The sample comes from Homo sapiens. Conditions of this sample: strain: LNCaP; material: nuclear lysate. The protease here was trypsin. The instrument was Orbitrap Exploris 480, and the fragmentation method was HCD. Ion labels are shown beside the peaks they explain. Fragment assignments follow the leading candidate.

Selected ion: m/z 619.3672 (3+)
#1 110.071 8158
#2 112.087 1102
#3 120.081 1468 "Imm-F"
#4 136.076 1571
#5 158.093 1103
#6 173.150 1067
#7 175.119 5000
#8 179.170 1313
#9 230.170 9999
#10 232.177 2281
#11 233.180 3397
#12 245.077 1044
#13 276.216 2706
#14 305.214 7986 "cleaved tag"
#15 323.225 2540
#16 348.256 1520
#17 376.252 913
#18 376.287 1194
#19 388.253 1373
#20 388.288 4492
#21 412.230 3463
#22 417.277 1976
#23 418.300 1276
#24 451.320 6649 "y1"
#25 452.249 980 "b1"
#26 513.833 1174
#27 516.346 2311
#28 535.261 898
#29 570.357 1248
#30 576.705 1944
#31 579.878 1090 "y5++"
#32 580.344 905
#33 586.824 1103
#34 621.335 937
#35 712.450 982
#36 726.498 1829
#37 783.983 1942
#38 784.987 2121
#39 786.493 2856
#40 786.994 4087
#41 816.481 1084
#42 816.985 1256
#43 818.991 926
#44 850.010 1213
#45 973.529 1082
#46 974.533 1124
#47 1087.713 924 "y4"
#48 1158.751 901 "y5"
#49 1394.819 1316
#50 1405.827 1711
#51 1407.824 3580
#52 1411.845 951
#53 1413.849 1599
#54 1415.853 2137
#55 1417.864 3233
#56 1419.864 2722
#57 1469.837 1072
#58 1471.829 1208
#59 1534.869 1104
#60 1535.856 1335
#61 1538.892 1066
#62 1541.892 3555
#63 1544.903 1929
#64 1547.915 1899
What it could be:
1. (tmtpro)-M(ox)M(ox)VAGFK(tmtpro)K(tmtpro) (confidence 90%)
Calculated monoisotopic mass: 1855.0881 Da
Mass error: -4.5 ppm
Explained intensity: 14%
Backbone bonds with an ion: 4 of 7
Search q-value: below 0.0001
From protein: Heterogeneous nuclear ribonucleoprotein U (HNRNPU, Q00839)
Position in protein: 537-544
Organism: Homo sapiens
Observed mass: 1855.080 Da